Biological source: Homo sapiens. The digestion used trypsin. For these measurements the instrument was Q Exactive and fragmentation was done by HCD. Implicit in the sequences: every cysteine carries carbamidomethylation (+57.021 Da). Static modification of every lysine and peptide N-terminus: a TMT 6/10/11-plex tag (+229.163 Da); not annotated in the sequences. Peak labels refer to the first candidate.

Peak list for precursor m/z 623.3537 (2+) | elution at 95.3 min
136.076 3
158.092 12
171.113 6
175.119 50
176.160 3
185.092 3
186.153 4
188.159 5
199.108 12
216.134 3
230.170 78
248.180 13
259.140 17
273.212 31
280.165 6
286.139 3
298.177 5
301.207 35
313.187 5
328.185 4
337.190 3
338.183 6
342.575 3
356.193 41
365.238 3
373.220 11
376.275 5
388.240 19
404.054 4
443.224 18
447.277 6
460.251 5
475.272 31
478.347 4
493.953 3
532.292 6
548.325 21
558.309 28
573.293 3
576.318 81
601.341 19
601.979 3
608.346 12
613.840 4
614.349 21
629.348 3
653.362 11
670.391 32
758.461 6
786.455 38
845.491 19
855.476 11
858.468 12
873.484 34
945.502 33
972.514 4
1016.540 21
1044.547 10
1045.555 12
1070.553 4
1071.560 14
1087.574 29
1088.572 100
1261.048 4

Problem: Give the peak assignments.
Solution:
175.119 → y1
373.220 → y3
460.251 → y4
670.391 → y6
858.468 → y8
945.502 → y9
301.207 → b1
388.240 → b2
475.272 → b3
576.318 → b4
786.455 → b6
873.484 → b7
158.092 → y1-NH3
259.140 → y2-NH3
356.193 → y3-NH3
443.224 → y4-NH3
653.362 → y6-NH3
558.309 → b4-H2O
855.476 → b7-H2O
273.212 → a1
447.277 → a3
548.325 → a4
758.461 → a6
845.491 → a7
614.349 → precursor-H2O^2
171.113 → internal TP-CO
185.092 → internal SP
199.108 → internal TP
280.165 → internal PLS-H2O
286.139 → internal STP
298.177 → internal PLS
230.170 → cleaved tag

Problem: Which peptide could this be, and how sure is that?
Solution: ASSTPLSPTR (secure, 99%)

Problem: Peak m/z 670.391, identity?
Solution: The peak at m/z 670.391 is the ion y6, which here means the last 6 residues (PLSPTR), charge 1+.

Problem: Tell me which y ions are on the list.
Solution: y1, y3, y4, y6, y8 and y9.